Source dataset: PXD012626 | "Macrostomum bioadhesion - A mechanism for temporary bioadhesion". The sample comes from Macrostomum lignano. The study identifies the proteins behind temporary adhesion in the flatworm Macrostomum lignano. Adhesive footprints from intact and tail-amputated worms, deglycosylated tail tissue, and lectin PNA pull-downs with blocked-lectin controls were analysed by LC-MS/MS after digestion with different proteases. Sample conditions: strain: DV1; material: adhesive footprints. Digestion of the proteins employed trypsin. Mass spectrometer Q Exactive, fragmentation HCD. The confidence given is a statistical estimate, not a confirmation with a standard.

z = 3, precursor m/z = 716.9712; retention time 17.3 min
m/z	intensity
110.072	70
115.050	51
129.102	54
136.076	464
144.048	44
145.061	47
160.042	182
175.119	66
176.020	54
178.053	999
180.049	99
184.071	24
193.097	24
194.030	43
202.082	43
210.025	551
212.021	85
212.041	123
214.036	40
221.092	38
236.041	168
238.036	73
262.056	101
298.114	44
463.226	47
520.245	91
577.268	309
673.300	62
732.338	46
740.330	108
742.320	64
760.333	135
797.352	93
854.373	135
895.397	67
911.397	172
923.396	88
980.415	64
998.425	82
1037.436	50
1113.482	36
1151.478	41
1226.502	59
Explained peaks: 175.119 = y1+ +R | 463.226 = y5+ | 520.245 = y6+ +G | 577.268 = y7+ +G | 740.330 = y8+ +Y | 797.352 = y9+ +G | 854.373 = y10+ +G | 911.397 = y11+ +G | 998.425 = y12+ +S | 1226.502 = y16+ | 115.050 = b1+ +(+57.02)-G | 202.082 = b2+ +S | 673.300 = b8+ | 760.333 = b9+ +S | 923.396 = b10+ +Y | 980.415 = b11+ +G | 1037.436 = b12+ +G | 1151.478 = b14+ +GG | 184.071 = b2-H2O+ | 742.320 = b9-H2O+ | 732.338 = a9+ | 895.397 = a10+ | 145.061 = internal GS | 193.097 = internal YG-CO | 221.092 = internal YG | 136.076 = immonium Y
First choice: (+57.02)-GSRGGSGGSYGGGGSGGGYGGGSGSR
Confidence in the match: 85%
Share of listed intensity explained: 47% | Bonds covered: 16 of 25 | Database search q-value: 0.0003 | Source protein: Keratin, type I cytoskeletal 9 (KRT9, P35527) | Protein's organism: Homo sapiens